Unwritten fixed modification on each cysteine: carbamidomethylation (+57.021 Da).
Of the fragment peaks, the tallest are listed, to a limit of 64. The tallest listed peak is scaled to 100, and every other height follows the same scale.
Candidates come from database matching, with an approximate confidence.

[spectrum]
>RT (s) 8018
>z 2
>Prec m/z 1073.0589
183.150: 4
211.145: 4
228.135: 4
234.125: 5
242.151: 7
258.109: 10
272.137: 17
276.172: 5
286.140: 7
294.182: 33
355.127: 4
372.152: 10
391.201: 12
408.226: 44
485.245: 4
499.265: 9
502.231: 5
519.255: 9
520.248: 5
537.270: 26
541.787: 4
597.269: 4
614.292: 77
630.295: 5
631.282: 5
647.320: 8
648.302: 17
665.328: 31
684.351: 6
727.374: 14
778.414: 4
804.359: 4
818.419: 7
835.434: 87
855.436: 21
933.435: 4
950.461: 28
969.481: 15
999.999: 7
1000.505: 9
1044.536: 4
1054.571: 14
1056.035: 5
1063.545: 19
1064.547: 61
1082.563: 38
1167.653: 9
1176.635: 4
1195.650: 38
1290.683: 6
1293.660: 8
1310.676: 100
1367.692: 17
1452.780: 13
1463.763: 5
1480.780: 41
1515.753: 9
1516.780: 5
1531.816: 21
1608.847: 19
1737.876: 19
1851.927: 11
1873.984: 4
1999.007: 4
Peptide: RDNLDLQNIIDGIQENFK
ID confidence: high, 99%
Precursor mass error: +7.9 ppm
Intensity explained: 93%
Backbone bonds with an ion: 15 of 17
Protein: Tetraspanin (NEMVEDRAFT_v1g106390, A7S6C1)
Taxon: Nematostella vectensis
Cleavage: one end was not made by the enzyme
Labelled peaks: 1310.676 (b11) | 835.434 (y7) | 614.292 (b5) | 1064.547 (precursor-NH3++) | 408.226 (y3) | 1480.780 (b13) | 1195.650 (b10) | 1082.563 (b9) | 294.182 (y2) | 665.328 (y5) | 950.461 (y8) | 537.270 (y4) | 1531.816 (y13) | 855.436 (b7) | 1063.545 (y9) | 1737.876 (b15) | 1608.847 (b14) | 272.137 (b2) | 648.302 (y5-NH3) | 1367.692 (b12) | 969.481 (b8) | 727.374 (b6) | 1054.571 (a9) | 1452.780 (a13) | 391.201 (y3-NH3) | 1851.927 (b16) | 372.152 (internal QEN) | 258.109 (internal QE) | 1167.653 (a10) | 1000.505 (b17++ isotope) | 499.265 (b4) | 519.255 (y4-H2O) | 647.320 (y5-H2O) | 1293.660 (b11-NH3) | 286.140 (internal IDG) | 999.999 (b17++) | 242.151 (internal LQ) | 1290.683 (y11) | 684.351 (b12++) | 1463.763 (b13-NH3) | 520.248 (y4-NH3) | 276.172 (y2-H2O) | 1176.635 (y10) | 228.135 (internal NL) | 778.414 (y6) | 541.787 (b9++) | 933.435 (y8-NH3) | 597.269 (b5-NH3) | 1999.007 (b17) | 1873.984 (y16)

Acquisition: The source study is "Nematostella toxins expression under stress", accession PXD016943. Sample: Nematostella vectensis. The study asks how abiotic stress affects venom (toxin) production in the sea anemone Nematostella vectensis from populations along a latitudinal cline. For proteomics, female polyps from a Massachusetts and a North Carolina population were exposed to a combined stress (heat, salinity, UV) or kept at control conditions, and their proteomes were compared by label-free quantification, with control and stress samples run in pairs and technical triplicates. Conditions of this sample: material: whole polyps (3 females pooled); strain: North Carolina population; treatment: control (20 °C, normal conditions). The sample was digested using trypsin. Measured on Q Exactive (HCD).